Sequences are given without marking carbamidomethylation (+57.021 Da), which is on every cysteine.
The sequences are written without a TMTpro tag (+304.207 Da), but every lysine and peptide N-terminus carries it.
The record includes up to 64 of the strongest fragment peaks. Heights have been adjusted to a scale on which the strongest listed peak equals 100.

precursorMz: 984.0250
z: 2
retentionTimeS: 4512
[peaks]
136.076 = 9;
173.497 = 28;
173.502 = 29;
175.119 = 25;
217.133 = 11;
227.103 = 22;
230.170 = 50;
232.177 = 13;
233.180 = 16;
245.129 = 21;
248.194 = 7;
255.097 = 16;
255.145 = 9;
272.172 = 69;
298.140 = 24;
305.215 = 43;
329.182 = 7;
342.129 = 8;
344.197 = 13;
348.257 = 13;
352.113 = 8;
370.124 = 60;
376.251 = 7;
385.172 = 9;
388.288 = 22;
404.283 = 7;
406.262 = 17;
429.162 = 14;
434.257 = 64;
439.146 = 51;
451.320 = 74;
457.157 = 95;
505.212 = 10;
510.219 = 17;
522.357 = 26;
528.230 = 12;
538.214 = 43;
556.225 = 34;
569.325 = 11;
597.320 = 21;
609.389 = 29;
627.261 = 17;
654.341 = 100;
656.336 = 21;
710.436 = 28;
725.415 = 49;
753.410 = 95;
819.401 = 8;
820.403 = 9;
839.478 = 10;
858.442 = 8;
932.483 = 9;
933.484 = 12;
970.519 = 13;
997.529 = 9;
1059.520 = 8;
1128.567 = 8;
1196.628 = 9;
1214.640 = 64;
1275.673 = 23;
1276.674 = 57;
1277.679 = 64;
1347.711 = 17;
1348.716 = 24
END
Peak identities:
m/z 451.32: y1
m/z 522.36: y2
m/z 609.39: y3
m/z 710.44: y4
m/z 839.48: y5
m/z 970.52: y6
m/z 1214.64: y8
m/z 434.26: b1
m/z 597.32: b2
m/z 654.34: b3
m/z 753.41: b4
m/z 997.53: b6
m/z 1128.57: b7
m/z 1196.63: y8-H2O
m/z 406.26: a1
m/z 569.33: a2
m/z 725.42: a4
m/z 344.20: internal VPF
m/z 505.21: internal PFME
m/z 136.08: immonium Y
m/z 305.22: intact tag
Interpretation: EYGVPFMETSAK
Conf.: very strong
Next best: n/a
Molecular formula: C77[13C]14H141N15[15N]4O26S
Calculated monoisotopic mass: 1966.0367 Da
Error: -0.6 ppm
Matched intensity: 41%
Bond coverage: 10 of 11
Species: Rattus norvegicus
Order taken from the database: P5-F6

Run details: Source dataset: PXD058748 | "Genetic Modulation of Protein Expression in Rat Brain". The sample originates from Rattus norvegicus. The enzyme used for digestion was trypsin. The fragmentation method was HCD, and the measurements were made on Orbitrap Fusion.